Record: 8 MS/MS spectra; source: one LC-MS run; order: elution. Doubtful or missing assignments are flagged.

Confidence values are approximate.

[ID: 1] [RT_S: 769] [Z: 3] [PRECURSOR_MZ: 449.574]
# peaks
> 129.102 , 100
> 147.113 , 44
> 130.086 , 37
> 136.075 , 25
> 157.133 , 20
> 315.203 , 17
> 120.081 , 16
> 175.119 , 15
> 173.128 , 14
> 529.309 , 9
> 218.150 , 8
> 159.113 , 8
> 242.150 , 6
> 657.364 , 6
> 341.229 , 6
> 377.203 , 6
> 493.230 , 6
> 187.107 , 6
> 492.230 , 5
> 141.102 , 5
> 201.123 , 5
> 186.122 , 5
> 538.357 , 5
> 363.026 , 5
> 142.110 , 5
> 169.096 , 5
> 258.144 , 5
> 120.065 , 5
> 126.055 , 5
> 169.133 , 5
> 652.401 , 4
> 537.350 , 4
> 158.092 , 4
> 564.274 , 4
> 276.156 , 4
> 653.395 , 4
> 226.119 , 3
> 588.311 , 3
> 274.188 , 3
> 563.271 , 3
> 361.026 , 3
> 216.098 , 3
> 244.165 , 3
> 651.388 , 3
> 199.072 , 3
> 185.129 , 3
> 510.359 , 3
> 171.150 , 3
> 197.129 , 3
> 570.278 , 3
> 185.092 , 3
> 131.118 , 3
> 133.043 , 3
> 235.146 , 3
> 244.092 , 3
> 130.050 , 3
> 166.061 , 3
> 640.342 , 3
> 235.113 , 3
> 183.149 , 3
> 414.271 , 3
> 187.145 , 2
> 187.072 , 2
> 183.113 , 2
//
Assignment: KNEGKDFNVPAK
Estimated probability: 70%
Assigned peaks:
y1-H2O: 129.102
y1: 147.113
y1-NH3: 130.086
y3: 315.203
imm(F): 120.081
y2: 218.150
y2-NH3: 201.123
b2-NH3: 226.119
y4: 414.271

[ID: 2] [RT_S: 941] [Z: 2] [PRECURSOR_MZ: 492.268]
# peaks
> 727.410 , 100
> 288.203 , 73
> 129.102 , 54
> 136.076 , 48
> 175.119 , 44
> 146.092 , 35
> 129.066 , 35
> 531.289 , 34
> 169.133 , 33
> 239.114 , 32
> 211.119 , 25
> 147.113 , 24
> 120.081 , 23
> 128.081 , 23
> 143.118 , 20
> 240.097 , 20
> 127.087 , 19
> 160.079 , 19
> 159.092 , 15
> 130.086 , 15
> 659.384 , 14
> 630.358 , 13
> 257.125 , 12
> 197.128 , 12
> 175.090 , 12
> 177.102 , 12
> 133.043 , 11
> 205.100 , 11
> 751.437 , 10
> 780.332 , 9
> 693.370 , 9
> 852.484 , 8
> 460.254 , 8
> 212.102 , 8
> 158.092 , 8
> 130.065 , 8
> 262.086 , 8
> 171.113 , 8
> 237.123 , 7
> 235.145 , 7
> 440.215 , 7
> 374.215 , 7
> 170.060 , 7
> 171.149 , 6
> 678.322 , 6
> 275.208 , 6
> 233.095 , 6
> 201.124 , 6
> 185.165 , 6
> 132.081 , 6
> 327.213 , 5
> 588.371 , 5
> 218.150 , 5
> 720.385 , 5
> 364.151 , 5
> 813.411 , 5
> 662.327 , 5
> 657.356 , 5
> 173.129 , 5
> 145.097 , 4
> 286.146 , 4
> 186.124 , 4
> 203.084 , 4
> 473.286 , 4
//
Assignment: MTYAELKK
Estimated probability: 75%
Assigned peaks:
y1-H2O: 129.102
imm(Y): 136.076
y1: 147.113
y1-NH3: 130.086
a2: 205.100
y6: 751.437
y7: 852.484
y2: 275.208
b2: 233.095
y5: 588.371

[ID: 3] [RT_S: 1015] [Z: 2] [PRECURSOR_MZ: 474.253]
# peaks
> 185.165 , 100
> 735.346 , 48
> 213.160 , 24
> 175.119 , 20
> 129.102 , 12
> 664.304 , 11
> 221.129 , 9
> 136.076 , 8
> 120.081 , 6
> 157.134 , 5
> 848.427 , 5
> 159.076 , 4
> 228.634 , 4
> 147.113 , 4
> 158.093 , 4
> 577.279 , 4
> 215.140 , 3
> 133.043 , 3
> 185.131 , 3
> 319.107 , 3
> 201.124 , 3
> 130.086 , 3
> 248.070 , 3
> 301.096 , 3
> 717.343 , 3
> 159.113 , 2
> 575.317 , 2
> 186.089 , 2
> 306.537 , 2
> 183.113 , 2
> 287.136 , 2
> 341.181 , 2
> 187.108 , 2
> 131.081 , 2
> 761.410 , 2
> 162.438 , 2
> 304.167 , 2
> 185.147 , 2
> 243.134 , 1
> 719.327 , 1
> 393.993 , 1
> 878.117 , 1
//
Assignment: VIASC[Carbamidomethyl]IER
Estimated probability: 95%
Elemental formula: C39H70N12O13S
Assigned peaks:
a2: 185.165
y6: 735.346
b2: 213.160
y1: 175.119
y5: 664.304
y7: 848.427
int(AS): 159.076
y1-NH3: 158.093
y4: 577.279
int(IE-CO): 215.140
imm(C(cam)): 133.043
int(ASC[Carbamidomethyl]): 319.107
int(SC[Carbamidomethyl]): 248.070
int(ASC[Carbamidomethyl]-H2O): 301.096
y6-H2O: 717.343
y2-NH3: 287.136
int(AS-CO): 131.081
y2: 304.167
int(IE): 243.134

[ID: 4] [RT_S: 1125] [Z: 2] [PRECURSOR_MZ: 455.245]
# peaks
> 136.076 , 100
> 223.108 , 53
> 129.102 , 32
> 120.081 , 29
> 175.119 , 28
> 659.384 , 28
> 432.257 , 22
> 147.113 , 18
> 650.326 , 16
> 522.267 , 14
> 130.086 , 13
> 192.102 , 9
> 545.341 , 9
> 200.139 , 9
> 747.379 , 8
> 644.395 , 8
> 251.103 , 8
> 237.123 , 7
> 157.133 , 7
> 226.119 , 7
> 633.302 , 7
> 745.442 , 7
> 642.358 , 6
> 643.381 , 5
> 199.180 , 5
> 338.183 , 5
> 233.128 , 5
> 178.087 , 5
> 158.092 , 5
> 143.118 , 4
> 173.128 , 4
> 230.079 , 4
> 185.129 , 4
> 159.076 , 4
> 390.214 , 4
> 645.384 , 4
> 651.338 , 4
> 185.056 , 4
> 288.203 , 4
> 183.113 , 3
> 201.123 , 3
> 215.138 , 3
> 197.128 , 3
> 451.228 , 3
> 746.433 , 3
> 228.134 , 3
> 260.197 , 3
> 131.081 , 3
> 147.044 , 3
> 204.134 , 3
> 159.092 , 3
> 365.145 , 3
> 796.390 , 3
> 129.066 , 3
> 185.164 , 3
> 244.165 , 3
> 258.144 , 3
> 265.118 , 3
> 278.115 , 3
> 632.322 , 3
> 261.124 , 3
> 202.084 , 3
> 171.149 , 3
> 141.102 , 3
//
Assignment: SYNERIK
Estimated probability: 25%
Alternatives: SYNIGTVR, probability 25%
Assigned peaks for the first candidate:
imm(Y): 136.076
a2: 223.108
y1-H2O: 129.102
y5: 659.384
y1: 147.113
y1-NH3: 130.086
y4: 545.341
b2: 251.103
y5-NH3: 642.358
y2: 260.197
b3: 365.145
int(YN): 278.115

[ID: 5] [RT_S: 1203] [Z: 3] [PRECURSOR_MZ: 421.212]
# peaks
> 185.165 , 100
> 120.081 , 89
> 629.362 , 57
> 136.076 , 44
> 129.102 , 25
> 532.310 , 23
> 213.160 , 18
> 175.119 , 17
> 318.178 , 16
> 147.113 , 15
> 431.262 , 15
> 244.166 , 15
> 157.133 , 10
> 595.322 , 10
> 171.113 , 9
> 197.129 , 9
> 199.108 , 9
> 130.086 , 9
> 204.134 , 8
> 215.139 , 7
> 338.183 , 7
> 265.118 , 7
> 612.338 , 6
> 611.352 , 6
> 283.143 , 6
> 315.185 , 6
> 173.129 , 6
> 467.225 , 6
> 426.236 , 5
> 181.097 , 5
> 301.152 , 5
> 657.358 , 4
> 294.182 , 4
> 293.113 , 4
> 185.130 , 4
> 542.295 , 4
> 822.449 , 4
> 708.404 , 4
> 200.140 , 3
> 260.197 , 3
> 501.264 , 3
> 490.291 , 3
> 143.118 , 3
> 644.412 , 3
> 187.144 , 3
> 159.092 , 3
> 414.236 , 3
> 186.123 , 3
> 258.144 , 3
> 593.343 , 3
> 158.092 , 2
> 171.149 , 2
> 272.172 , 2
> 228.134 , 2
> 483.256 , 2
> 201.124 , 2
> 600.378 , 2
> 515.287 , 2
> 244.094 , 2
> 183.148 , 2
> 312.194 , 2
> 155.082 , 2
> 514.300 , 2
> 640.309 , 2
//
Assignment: FYENIKEYR
Estimated probability: 90%
Elemental formula: C59H84N14O17
Assigned peaks:
imm(F): 120.081
imm(Y): 136.076
y1: 175.119
y4: 595.322
y2: 338.183
a2: 283.143
y3: 467.225
y6: 822.449
y5: 708.404
y1-NH3: 158.092

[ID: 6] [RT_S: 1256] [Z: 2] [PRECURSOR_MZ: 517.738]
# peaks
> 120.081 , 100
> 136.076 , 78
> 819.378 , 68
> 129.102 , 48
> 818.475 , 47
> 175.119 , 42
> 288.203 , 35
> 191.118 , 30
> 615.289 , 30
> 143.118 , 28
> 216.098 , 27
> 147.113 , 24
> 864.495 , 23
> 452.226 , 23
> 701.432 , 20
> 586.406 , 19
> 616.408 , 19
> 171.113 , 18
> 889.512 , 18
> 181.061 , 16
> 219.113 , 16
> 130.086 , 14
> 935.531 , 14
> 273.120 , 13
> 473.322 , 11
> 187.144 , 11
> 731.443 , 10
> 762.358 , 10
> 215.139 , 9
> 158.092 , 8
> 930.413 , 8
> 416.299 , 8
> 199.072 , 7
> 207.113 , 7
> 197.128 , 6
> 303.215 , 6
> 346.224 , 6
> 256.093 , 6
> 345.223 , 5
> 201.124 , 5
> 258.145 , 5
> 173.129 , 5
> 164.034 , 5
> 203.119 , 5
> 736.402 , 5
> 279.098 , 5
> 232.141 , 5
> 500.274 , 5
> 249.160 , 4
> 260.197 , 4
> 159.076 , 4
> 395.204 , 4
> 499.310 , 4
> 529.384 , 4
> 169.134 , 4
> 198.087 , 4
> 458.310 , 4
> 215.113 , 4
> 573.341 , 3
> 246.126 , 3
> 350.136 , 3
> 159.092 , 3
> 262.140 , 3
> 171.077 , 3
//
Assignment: SQGFYGYGR
Estimated probability: 99%
Elemental formula: C47H63N13O14
Assigned peaks:
imm(F): 120.081
imm(Y): 136.076
y7: 819.378
y1: 175.119
y5: 615.289
b2: 216.098
y4: 452.226
b3: 273.120
y6: 762.358
y1-NH3: 158.092
y8-NH3: 930.413
b2-NH3: 199.072
b3-NH3: 256.093
y2: 232.141
y3: 395.204
b2-H2O: 198.087
y2-NH3: 215.113
Another precursor seems to contribute: VAYDLGLRK, 2+, precursor 517.80. Ions: y1 147.113, b2 171.113, y2 303.215, y3 416.299, y4 473.322, y5 586.406, y6 701.432, y7 864.495, y8 935.531

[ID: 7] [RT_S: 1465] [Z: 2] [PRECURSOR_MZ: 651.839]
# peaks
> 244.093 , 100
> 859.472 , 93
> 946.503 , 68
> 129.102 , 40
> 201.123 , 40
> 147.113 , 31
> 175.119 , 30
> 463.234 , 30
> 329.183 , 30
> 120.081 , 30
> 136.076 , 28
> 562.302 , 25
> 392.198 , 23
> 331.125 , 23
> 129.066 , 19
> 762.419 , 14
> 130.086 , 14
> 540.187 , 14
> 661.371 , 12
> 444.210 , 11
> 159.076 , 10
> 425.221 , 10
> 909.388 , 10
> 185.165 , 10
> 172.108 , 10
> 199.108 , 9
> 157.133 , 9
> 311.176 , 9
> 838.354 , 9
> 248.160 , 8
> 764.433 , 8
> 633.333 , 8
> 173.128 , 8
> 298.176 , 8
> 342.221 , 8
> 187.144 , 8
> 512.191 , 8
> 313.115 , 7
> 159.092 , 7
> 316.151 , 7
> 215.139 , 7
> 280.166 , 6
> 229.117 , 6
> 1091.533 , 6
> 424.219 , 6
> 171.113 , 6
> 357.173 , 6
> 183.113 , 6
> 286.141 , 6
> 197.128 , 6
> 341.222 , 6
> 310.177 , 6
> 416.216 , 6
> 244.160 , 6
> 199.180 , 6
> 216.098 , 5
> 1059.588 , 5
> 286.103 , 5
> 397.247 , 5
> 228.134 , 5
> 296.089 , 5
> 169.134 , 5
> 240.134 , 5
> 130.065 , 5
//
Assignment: QDSLVLMPTGGGK
Estimated probability: 30%
Assigned peaks:
b2: 244.093
y9: 859.472
y1-H2O: 129.102
y1: 147.113
b3: 331.125
y1-NH3: 130.086
b4: 444.210
b3-H2O: 313.115
int(DSL): 316.151
a4: 416.216
a2: 216.098
y11: 1059.588

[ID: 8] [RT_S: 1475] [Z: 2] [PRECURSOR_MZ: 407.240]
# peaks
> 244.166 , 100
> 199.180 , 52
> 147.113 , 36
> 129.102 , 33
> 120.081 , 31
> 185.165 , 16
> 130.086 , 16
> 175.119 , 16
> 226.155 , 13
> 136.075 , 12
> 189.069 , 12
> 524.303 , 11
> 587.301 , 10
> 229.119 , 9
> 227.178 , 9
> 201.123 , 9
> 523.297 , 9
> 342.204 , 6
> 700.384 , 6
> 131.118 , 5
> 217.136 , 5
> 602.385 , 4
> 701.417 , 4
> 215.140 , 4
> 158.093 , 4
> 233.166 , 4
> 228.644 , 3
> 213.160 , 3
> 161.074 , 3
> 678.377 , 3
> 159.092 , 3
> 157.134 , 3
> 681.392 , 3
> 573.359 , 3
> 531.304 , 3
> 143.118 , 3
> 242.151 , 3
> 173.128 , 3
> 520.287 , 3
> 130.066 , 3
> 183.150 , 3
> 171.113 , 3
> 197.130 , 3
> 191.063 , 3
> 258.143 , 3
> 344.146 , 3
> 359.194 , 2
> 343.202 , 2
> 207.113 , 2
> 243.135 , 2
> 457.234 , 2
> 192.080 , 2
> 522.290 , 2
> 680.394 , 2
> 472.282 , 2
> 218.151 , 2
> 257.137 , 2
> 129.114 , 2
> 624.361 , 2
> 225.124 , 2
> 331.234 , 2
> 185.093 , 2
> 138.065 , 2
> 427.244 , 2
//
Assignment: LLDIDPK
Estimated probability: 45%
Alternatives: LIDIDPK, probability 45%
Assigned peaks for the first candidate:
y2: 244.166
a2: 199.180
y1: 147.113
y1-H2O: 129.102
y1-NH3: 130.086
y2-H2O: 226.155
y5: 587.301
int(LD): 229.119
b2: 227.178
int(LD-CO): 201.123
b3: 342.204
y6: 700.384
int(DID): 344.146
y3: 359.194
y4: 472.282

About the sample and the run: The digesting enzyme was trypsin. The instrument in this experiment was Q Exactive HF; ions were fragmented by HCD.